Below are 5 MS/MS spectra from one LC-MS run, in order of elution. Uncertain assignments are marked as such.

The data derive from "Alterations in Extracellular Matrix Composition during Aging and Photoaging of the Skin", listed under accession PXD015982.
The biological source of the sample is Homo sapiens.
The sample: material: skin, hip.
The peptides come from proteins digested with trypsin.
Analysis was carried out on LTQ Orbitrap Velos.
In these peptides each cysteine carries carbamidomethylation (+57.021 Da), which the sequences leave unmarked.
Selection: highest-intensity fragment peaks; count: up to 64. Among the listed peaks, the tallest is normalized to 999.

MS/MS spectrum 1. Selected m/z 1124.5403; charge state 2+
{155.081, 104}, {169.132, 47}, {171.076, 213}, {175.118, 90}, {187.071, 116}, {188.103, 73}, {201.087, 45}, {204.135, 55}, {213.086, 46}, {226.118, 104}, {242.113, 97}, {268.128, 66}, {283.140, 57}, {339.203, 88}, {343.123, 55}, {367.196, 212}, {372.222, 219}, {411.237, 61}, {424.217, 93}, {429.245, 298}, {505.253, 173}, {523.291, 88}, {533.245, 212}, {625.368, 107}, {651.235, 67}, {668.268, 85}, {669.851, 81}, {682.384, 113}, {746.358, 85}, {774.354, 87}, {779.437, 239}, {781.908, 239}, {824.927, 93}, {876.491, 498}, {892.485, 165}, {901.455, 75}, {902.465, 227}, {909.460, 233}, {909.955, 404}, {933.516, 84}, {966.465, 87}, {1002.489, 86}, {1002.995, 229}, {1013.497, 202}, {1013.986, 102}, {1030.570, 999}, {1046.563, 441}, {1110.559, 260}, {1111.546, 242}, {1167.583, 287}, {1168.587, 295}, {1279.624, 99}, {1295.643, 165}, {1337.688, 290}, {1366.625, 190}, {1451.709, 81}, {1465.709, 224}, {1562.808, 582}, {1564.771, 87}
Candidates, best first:
  GENGSP[Oxidation]GAPGAPGHP[Oxidation]GPPGPVGPAGK, 0.35
  GENGSP[Oxidation]GAPGAP[Oxidation]GHPGPPGPVGPAGK, 0.35
  something else, 0.30
Observed mass: 2247.066 Da
Interpreted peaks for the first candidate:
{155.081, 104} = ?, {169.132, 47} = ?, {171.076, 213} = ?, {175.118, 90} = ?, {187.071, 116} = b2, {188.103, 73} = ?, {201.087, 45} = ?, {204.135, 55} = y2, {213.086, 46} = ?, {226.118, 104} = GAP internal, {242.113, 97} = P[Oxidation]GA internal, {268.128, 66} = P[Oxidation]GP internal, {283.140, 57} = GAPG internal, {339.203, 88} = ?, {343.123, 55} = ?, {367.196, 212} = ?, {372.222, 219} = y4, {411.237, 61} = ?, {424.217, 93} = ?, {429.245, 298} = y5, {505.253, 173} = ?, {523.291, 88} = ?, {533.245, 212} = ?, {625.368, 107} = y7, {651.235, 67} = ?, {668.268, 85} = b8-H2O, {669.851, 81} = ?, {682.384, 113} = y8, {746.358, 85} = ?, {774.354, 87} = ?, {779.437, 239} = y9, {781.908, 239} = y18^2, {824.927, 93} = ?, {876.491, 498} = y10, {892.485, 165} = ?, {901.455, 75} = ?, {902.465, 227} = y21^2, {909.460, 233} = ?, {909.955, 404} = ?, {933.516, 84} = y11, {966.465, 87} = ?, {1002.489, 86} = ?, {1002.995, 229} = ?, {1013.497, 202} = ?, {1013.986, 102} = b24-H2O^2, {1030.570, 999} = ?, {1046.563, 441} = y12, {1110.559, 260} = ?, {1111.546, 242} = ?, {1167.583, 287} = ?, {1168.587, 295} = ?, {1279.624, 99} = ?, {1295.643, 165} = ?, {1337.688, 290} = y15, {1366.625, 190} = ?, {1451.709, 81} = ?, {1465.709, 224} = ?, {1562.808, 582} = y18, {1564.771, 87} = ?

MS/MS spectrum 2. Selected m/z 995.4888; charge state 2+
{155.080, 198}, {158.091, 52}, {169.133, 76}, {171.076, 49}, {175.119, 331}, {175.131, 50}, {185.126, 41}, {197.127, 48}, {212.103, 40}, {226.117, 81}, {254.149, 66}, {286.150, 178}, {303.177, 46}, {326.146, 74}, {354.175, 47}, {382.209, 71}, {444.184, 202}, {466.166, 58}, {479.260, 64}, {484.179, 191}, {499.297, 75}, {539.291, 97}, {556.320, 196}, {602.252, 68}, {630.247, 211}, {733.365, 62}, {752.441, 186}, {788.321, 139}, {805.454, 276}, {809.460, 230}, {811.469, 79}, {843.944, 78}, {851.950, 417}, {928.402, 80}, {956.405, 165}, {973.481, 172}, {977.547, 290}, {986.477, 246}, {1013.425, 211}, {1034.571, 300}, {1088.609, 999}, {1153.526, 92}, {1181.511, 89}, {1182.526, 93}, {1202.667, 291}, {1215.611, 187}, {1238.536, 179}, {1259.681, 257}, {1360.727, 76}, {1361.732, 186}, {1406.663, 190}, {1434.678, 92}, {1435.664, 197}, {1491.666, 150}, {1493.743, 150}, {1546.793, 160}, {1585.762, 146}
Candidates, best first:
  [Formyl]-SGDRGETGPAGPAGPVGPVGAR, 0.85
  something else, 0.15
Protein: Collagen alpha-1(I) chain (COL1A1, P02452) | Residues: 1063-1084 | Observed mass: 1988.963 Da | Order not fixed by the main ion series: S1-D3, G5-E6, P9-A10, P12-A13, P15-V16, P18-V19, G20-A21
Interpreted peaks:
{155.080, 198} = GP internal, {158.091, 52} = y1-NH3, {169.133, 76} = PV-CO internal, {171.076, 49} = ?, {175.119, 331} = y1, {175.131, 50} = ?, {185.126, 41} = ?, {197.127, 48} = PV internal, {212.103, 40} = ?, {226.117, 81} = GPA internal, {254.149, 66} = GPV internal, {286.150, 178} = y3-NH3, {303.177, 46} = y3, {326.146, 74} = ?, {354.175, 47} = ?, {382.209, 71} = ?, {444.184, 202} = b4, {466.166, 58} = ?, {479.260, 64} = PAGPVG internal, {484.179, 191} = b5-NH3, {499.297, 75} = y5, {539.291, 97} = y6-NH3, {556.320, 196} = y6, {602.252, 68} = a6, {630.247, 211} = b6, {733.365, 62} = ?, {752.441, 186} = y8, {788.321, 139} = b8, {805.454, 276} = ?, {809.460, 230} = y9, {811.469, 79} = ?, {843.944, 78} = ?, {851.950, 417} = y19^2, {928.402, 80} = ?, {956.405, 165} = b10, {973.481, 172} = ?, {977.547, 290} = y11, {986.477, 246} = parent-H2O^2, {1013.425, 211} = b11, {1034.571, 300} = y12, {1088.609, 999} = ?, {1153.526, 92} = a13, {1181.511, 89} = b13, {1182.526, 93} = ?, {1202.667, 291} = y14, {1215.611, 187} = ?, {1238.536, 179} = b14, {1259.681, 257} = y15, {1360.727, 76} = y16, {1361.732, 186} = ?, {1406.663, 190} = ?, {1434.678, 92} = ?, {1435.664, 197} = ?, {1491.666, 150} = b17, {1493.743, 150} = ?, {1546.793, 160} = y18, {1585.762, 146} = ?

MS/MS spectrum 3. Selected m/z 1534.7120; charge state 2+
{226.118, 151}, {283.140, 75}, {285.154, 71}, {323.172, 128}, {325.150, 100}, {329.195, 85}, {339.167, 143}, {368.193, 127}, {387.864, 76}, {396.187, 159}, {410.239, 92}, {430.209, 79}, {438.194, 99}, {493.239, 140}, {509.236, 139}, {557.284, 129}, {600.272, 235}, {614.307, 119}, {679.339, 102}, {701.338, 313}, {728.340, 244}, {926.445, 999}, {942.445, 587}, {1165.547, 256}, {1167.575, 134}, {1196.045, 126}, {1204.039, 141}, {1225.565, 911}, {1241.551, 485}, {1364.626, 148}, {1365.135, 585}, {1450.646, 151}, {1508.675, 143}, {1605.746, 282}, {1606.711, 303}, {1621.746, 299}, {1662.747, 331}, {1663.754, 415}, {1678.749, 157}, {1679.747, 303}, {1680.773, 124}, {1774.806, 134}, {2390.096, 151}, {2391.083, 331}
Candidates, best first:
  GLP[Oxidation]GPP[Oxidation]GAP[Oxidation]GPQGFQGPPGEP[Oxidation]GEPGASGPMGPR, 0.35
  something else, 0.65
Observed mass: 3067.409 Da
Interpreted peaks:
{226.118, 151} = PGA internal, {283.140, 75} = GPQ internal, {285.154, 71} = ?, {323.172, 128} = b4-H2O, {325.150, 100} = GPP[Oxidation]G internal, {329.195, 85} = y3, {339.167, 143} = PP[Oxidation]GA internal, {368.193, 127} = ?, {387.864, 76} = ?, {396.187, 159} = P[Oxidation]GPQ internal, {410.239, 92} = ?, {430.209, 79} = PQGF internal, {438.194, 99} = P[Oxidation]GPP[Oxidation]G internal, {493.239, 140} = ?, {509.236, 139} = P[Oxidation]GPP[Oxidation]GA internal, {557.284, 129} = y5, {600.272, 235} = P[Oxidation]GPQGF internal, {614.307, 119} = y6, {679.339, 102} = b8, {701.338, 313} = y7, {728.340, 244} = ?, {926.445, 999} = y10, {942.445, 587} = ?, {1165.547, 256} = ?, {1167.575, 134} = ?, {1196.045, 126} = ?, {1204.039, 141} = ?, {1225.565, 911} = y13, {1241.551, 485} = ?, {1364.626, 148} = y29^2, {1365.135, 585} = ?, {1450.646, 151} = ?, {1508.675, 143} = y16, {1605.746, 282} = y17, {1606.711, 303} = ?, {1621.746, 299} = ?, {1662.747, 331} = y18, {1663.754, 415} = y18 13C, {1678.749, 157} = ?, {1679.747, 303} = ?, {1680.773, 124} = ?, {1774.806, 134} = ?, {2390.096, 151} = y25, {2391.083, 331} = y25 13C

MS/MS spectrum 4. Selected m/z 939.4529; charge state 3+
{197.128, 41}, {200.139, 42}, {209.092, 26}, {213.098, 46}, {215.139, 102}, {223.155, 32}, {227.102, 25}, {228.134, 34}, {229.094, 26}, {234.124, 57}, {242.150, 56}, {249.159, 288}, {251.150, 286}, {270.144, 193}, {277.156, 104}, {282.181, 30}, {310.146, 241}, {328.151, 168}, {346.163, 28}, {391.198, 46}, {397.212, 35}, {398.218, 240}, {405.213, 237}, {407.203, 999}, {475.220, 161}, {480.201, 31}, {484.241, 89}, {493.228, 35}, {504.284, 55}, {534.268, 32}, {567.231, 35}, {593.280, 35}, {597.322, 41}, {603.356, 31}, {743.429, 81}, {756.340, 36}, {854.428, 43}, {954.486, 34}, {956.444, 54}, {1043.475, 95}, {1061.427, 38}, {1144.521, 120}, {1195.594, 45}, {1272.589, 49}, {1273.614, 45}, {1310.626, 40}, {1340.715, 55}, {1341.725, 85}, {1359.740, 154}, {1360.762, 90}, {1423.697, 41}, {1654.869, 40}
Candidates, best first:
  YIQVVYLHNNNISVVGSSDFCPPGH, 0.90
Protein: Decorin (DCN, P07585) | Residues: 293-317 | Observed mass: 2815.337 Da | Order not fixed by the main ion series: Y1-I2, Y6-F20, G24-H25
Interpreted peaks:
{197.128, 41} = ?, {200.139, 42} = QV-CO internal, {209.092, 26} = ?, {213.098, 46} = y2, {215.139, 102} = ?, {223.155, 32} = LH-CO internal, {227.102, 25} = ?, {228.134, 34} = QV internal, {229.094, 26} = NN internal, {234.124, 57} = ?, {242.150, 56} = IQ internal, {249.159, 288} = a2, {251.150, 286} = LH internal, {270.144, 193} = ?, {277.156, 104} = b2, {282.181, 30} = ?, {310.146, 241} = y3, {328.151, 168} = ?, {346.163, 28} = ?, {391.198, 46} = ?, {397.212, 35} = ?, {398.218, 240} = ?, {405.213, 237} = b3, {407.203, 999} = y4, {475.220, 161} = ?, {480.201, 31} = ?, {484.241, 89} = ?, {493.228, 35} = ?, {504.284, 55} = b4, {534.268, 32} = ?, {567.231, 35} = y5, {593.280, 35} = ?, {597.322, 41} = ?, {603.356, 31} = b5, {743.429, 81} = ?, {756.340, 36} = ?, {854.428, 43} = ?, {954.486, 34} = ?, {956.444, 54} = ?, {1043.475, 95} = ?, {1061.427, 38} = ?, {1144.521, 120} = ?, {1195.594, 45} = ?, {1272.589, 49} = ?, {1273.614, 45} = ?, {1310.626, 40} = ?, {1340.715, 55} = ?, {1341.725, 85} = ?, {1359.740, 154} = ?, {1360.762, 90} = ?, {1423.697, 41} = ?, {1654.869, 40} = ?

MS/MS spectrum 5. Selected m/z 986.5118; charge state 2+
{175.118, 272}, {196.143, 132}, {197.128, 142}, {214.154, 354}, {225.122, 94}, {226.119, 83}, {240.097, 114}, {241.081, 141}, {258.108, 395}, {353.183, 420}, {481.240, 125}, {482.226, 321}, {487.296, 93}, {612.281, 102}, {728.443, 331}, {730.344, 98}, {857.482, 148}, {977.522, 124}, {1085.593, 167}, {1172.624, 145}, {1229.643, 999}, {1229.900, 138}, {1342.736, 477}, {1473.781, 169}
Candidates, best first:
  QIQEMIGSVEEQLAQLR, 0.99
Protein: Keratin, type I cytoskeletal 14 (KRT14, P02533) | Residues: 372-388 | Observed mass: 1971.009 Da | Order not fixed by the main ion series: Q1-E4, V9-E10, Q12-L13, A14-L16
Interpreted peaks:
{175.118, 272} = y1, {196.143, 132} = ?, {197.128, 142} = ?, {214.154, 354} = a2, {225.122, 94} = b2-NH3, {226.119, 83} = ?, {240.097, 114} = QE-H2O internal, {241.081, 141} = ?, {258.108, 395} = QE internal, {353.183, 420} = b3-NH3, {481.240, 125} = b4-H2O, {482.226, 321} = b4-NH3, {487.296, 93} = y4, {612.281, 102} = b5-H2O, {728.443, 331} = y6, {730.344, 98} = ?, {857.482, 148} = y7, {977.522, 124} = ?, {1085.593, 167} = y9, {1172.624, 145} = y10, {1229.643, 999} = y11, {1229.900, 138} = ?, {1342.736, 477} = y12, {1473.781, 169} = y13